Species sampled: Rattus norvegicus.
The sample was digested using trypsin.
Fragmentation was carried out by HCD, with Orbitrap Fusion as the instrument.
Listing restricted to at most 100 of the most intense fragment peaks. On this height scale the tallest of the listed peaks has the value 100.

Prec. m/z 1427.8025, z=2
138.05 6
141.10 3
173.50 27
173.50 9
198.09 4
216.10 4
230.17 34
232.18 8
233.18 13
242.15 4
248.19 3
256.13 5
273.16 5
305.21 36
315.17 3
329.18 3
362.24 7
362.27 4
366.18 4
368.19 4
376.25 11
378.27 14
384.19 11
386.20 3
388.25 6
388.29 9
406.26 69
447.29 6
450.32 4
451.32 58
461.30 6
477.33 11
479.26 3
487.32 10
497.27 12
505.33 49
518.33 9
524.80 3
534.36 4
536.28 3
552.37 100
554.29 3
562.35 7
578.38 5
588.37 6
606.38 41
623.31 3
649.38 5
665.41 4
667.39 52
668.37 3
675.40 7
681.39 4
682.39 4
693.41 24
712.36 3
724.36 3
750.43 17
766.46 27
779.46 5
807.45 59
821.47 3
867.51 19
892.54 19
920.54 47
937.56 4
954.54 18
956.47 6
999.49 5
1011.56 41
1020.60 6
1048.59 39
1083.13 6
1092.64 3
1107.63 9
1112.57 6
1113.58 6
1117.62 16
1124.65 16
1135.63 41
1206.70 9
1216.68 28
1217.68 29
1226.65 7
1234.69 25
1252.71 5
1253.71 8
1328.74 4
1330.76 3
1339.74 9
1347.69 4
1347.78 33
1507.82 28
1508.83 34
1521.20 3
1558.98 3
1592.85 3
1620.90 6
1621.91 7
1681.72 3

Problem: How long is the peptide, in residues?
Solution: 23 residues in total.

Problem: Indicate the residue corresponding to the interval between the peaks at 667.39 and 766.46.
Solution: The match is valine (V): gap 99.07, residue mass 99.07.

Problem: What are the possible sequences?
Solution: (+304.21)-TVTSGGIQSVLPASQLGSTVDTK(+304.21), confident, 99%

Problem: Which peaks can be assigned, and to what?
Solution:
int(QS-H2O)	198.09
int(QS)	216.10
int(IQ)	242.15
int(PAS)	256.13
intact tag	305.21
int(QSV)	315.17
int(IQS)	329.18
a1	378.27
int(PASQ)	384.19
int(GIQS)	386.20
b1	406.26
y1	451.32
a2	477.33
b2-H2O	487.32
int(PASQL)	497.27
b2	505.33
y2-H2O	534.36
y2	552.37
int(PASQLG)	554.29
a3	578.38
b3-H2O	588.37
b3	606.38
y3-H2O	649.38
a4	665.41
y3	667.39
b4-H2O	675.40
b4	693.41
b5	750.43
y4	766.46
a6	779.46
b6	807.45
y5	867.51
a7	892.54
b7	920.54
y6	954.54
y7	1011.56
a8	1020.60
b8	1048.59
a9	1107.63
b9-H2O	1117.62
y8	1124.65
b9	1135.63
a10	1206.70
b10-H2O	1216.68
b10-H2O 13C	1217.68
b10	1234.69
y9	1252.71
y9 13C	1253.71
b11-NH3	1330.76
y10	1339.74
b11	1347.78
y12	1507.82
y12 13C	1508.83
y13	1620.90
y13 13C	1621.91

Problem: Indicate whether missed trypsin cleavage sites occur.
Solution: Count: 0.

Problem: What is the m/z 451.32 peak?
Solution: The signal at m/z 451.32 is annotated y1: the last residue (K), charge 1+.

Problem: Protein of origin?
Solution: Rab11 family-interacting protein 5 (Rab11fip5, A0A0G2K1W1), residues 1225 to 1247.

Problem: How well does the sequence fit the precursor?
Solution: Referenced to the computed m/z of 1427.8045, the error is -1.4 ppm.